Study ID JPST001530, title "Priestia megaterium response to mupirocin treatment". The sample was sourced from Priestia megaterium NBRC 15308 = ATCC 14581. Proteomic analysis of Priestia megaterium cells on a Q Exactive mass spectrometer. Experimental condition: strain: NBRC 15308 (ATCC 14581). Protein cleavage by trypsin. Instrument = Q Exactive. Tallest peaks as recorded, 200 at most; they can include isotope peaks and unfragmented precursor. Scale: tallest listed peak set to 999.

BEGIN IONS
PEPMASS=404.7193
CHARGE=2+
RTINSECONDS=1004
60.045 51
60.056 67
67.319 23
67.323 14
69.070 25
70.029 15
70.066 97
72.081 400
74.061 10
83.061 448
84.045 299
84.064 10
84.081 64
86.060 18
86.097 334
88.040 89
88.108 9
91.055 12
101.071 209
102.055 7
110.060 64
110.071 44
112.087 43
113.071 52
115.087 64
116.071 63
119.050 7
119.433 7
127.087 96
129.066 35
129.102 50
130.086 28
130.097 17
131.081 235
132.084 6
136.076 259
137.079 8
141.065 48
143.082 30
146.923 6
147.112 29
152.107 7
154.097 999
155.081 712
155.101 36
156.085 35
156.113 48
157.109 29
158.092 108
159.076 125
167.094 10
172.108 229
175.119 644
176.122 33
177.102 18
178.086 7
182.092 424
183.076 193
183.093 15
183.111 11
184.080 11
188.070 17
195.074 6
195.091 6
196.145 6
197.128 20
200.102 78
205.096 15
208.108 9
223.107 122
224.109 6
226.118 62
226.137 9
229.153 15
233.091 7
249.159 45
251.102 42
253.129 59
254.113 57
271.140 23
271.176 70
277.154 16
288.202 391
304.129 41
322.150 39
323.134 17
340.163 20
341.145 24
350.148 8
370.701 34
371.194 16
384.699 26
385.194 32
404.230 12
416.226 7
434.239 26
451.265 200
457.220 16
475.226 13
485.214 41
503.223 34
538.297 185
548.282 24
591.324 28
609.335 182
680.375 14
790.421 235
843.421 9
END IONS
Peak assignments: 175.12 y1 +R, 288.20 y2 +I, 451.27 y3 +Y, 538.30 y4 +S, 609.34 y5 +A, 680.38 y6 +A, 200.10 b2 +QA, 271.14 b3 +A, 157.11 y1-H2O, 158.09 y1-NH3, 271.18 y2-NH3, 434.24 y3-NH3, 591.32 y5-H2O, 182.09 b2-H2O, 183.08 b2-NH3, 253.13 b3-H2O, 254.11 b3-NH3, 340.16 b4-H2O, 341.15 b4-NH3, 503.22 b5-H2O, 101.07 a1, 172.11 a2, 115.09 internal AA-CO, 131.08 internal AS-CO, 141.07 internal AS-H2O, 143.08 internal AA, 159.08 internal AS, 223.11 internal SY-CO, 233.09 internal SY-H2O, 249.16 internal YI-CO, 251.10 internal SY, 277.15 internal YI, 60.05 imm S, 84.05 imm Q-NH3, 86.10 imm L/I, 112.09 imm R-NH3, 136.08 imm Y, 132.08 internal AS-CO M+1, 137.08 imm Y M+1, 176.12 y1 M+1, 184.08 b2-NH3 M+1, 224.11 internal SY-CO M+1
Best match: QAASYIR [0.99]
PTMs: none; Chemical formula: C35H57N11O11; Calculated mass: 807.4239 Da; Matched intensity: 53%; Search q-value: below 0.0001; Precursor neutral mass: 807.424 Da